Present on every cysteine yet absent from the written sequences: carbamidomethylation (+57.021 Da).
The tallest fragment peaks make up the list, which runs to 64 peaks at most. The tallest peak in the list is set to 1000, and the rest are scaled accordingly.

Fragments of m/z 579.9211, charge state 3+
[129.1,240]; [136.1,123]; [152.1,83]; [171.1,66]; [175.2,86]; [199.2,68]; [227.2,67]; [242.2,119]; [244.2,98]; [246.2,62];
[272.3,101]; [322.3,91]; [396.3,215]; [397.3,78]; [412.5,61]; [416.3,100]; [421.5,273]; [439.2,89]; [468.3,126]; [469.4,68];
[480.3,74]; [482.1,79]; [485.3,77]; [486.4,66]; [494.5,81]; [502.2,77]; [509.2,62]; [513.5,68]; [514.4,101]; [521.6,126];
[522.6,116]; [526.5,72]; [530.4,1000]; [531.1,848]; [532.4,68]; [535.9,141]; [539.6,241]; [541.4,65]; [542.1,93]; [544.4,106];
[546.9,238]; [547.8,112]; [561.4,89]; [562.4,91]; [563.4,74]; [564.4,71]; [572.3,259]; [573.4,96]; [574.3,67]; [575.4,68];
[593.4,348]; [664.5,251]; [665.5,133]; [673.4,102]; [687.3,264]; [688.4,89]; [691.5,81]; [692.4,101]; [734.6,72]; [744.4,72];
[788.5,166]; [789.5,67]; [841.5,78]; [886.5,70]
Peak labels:
175.2	y(1) +R
322.3	y(2) +F
485.3	y(3) +Y
572.3	y(4) +S
687.3	y(5) +D
788.5	y(6) +T
509.2	y(8) 2+ +DN
242.2	b(2) +LK
593.4	b(5) +S(ph)PS
526.5	b(9) 2+
468.3	y(3)-NH3
136.1	Imm-Y
688.4	y(5) isotope
789.5	y(6) isotope
Peptide matches:
1. LKS(ph)PSQDNTDSYFR [95%]
Mods: phosphorylation on S3
Formula: C71H109N20O29P
Explained intensity: 22%
Backbone bonds with an ion: 9 of 13
Protein: Ras GTPase-activating protein nGAP (RASAL2, Q9UJF2)
Protein positions: 661-674
Precursor neutral mass: 1736.741 Da
Order not shown by the fragments: L1-K2, S3-S5, D7-N8

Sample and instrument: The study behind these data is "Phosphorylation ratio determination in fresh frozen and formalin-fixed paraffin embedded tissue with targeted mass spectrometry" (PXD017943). This one is from Homo sapiens. Conditions of this sample: material: fresh frozen brain tissue; clinical group: normal brain. Spectra from Orbitrap Fusion Lumos. Fragment masses are of low resolution, good to about 0.5 m/z.